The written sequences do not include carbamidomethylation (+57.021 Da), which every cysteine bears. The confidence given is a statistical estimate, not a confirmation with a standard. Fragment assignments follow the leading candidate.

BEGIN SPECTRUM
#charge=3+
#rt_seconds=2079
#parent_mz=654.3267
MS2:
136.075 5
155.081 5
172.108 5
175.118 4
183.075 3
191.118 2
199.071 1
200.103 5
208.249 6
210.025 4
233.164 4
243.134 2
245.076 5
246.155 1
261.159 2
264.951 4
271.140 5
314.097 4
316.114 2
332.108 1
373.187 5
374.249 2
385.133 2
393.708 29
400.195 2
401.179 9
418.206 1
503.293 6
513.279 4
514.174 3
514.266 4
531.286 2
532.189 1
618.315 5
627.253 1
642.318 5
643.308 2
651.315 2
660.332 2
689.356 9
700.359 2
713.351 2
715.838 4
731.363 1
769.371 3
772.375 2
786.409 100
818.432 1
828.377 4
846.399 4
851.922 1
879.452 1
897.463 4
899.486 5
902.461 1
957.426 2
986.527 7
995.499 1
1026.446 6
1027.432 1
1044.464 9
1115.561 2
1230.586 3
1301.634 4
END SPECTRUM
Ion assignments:
175.12: y(1) +R
246.16: y(2) +A
374.25: y(3) +K
503.29: y(4) +E
618.32: y(5) +D
689.36: y(6) +A
786.41: y(7) +P
393.71: y(7)²⁺
899.49: y(8) +I
986.53: y(9) +S
1115.56: y(10) +E
1230.59: y(11) +D
1301.63: y(12) +A
651.32: y(12)²⁺
715.84: y(13)²⁺ +E
772.38: y(14)²⁺ +I
200.10: b(2) +QA
271.14: b(3) +A
418.21: b(4) +F
531.29: b(5) +I
660.33: b(6) +E
731.36: b(7) +A
846.40: b(8) +D
769.37: y(7)-NH3
183.08: b(2)-NH3
400.20: b(4)-H2O
401.18: b(4)-NH3
513.28: b(5)-H2O
514.27: b(5)-NH3
642.32: b(6)-H2O
643.31: b(6)-NH3
713.35: b(7)-H2O
828.38: b(8)-H2O
957.43: b(9)-H2O
1044.46: b(10)-H2O
172.11: a(2)
233.16: int FI-CO
243.13: int IE
245.08: int DE
261.16: int FI
314.10: int DES-H2O
316.11: int EAD
332.11: int DES
Sequence: QAAFIEADESIPADEKAR - near certain, 98%
Mods: none
Calculated mass: 1959.9538 Da
Mass error: +2.3 ppm
Explained intensity: 82%
Backbone bonds with an ion: 16 of 17
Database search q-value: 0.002
Source protein: Protein translocase subunit SecA (secA, A0AAW3N8D1)
Protein positions: 525-542
Order taken from the database: Q1-A2

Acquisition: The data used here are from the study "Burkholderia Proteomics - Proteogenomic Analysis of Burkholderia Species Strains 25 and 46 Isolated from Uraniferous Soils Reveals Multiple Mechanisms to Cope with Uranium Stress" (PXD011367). Sample organism: Burkholderia sp. H5.7(2011). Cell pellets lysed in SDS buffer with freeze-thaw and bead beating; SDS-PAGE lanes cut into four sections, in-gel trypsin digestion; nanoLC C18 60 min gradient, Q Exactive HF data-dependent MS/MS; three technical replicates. Recorded for this sample: strain: SRS-46; genome: SAMN08567954; material: cells; treatment: untreated (no uranium); dose: 0 µM uranium; time: 1 day; medium: 4 M medium with 0.04% yeast extract. The digestion used trypsin.